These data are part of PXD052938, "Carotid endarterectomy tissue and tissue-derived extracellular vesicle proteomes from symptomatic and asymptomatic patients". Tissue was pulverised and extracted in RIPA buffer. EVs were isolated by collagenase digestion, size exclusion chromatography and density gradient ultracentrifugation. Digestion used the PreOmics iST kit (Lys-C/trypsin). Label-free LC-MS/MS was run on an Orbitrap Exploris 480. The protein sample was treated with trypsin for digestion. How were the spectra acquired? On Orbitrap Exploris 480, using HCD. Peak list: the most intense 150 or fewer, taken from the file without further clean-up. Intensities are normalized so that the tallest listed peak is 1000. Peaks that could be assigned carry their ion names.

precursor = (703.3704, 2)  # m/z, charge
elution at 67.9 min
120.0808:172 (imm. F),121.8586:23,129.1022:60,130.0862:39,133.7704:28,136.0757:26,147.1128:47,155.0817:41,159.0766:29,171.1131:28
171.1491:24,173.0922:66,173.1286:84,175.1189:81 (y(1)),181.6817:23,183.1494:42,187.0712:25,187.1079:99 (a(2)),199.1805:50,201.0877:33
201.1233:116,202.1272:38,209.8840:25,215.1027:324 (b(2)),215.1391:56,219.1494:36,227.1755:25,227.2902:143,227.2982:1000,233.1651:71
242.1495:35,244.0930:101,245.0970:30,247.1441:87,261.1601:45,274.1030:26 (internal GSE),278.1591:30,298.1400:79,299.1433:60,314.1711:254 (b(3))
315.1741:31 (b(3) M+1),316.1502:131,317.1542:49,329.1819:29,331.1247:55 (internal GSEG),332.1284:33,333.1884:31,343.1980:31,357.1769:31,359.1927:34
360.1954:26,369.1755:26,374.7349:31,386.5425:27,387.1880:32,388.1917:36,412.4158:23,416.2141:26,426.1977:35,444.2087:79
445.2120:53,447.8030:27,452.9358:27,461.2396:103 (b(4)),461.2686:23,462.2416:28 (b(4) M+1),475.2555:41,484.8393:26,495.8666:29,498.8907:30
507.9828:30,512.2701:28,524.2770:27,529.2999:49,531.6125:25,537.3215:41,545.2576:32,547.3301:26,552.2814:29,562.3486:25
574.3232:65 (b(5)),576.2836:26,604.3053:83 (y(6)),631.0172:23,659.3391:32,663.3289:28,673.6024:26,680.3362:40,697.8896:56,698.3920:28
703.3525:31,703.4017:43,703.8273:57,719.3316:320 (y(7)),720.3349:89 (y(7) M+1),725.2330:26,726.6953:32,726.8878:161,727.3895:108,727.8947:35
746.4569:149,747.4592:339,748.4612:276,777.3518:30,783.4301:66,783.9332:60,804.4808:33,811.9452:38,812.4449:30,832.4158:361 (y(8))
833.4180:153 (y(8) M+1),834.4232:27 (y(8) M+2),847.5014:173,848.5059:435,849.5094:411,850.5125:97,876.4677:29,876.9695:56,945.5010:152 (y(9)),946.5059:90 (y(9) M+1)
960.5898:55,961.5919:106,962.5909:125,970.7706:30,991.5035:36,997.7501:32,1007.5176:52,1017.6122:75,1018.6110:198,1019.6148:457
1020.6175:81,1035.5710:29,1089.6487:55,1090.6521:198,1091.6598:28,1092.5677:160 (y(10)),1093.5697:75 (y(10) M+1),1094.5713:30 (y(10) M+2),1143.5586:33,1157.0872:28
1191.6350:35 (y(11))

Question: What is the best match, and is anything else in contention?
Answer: DVVFLLDGSEGVR
Reliability: 99%
Likely also present: LSDAGITPLFLTR, 2+, precursor 702.40. Ions: 201.1233 -> b(2) | 316.1502 -> b(3) | 387.1880 -> b(4) | 444.2087 -> b(5) | 746.4569 -> y(6) | 847.5014 -> y(7) | 960.5898 -> y(8) | 1017.6122 -> y(9)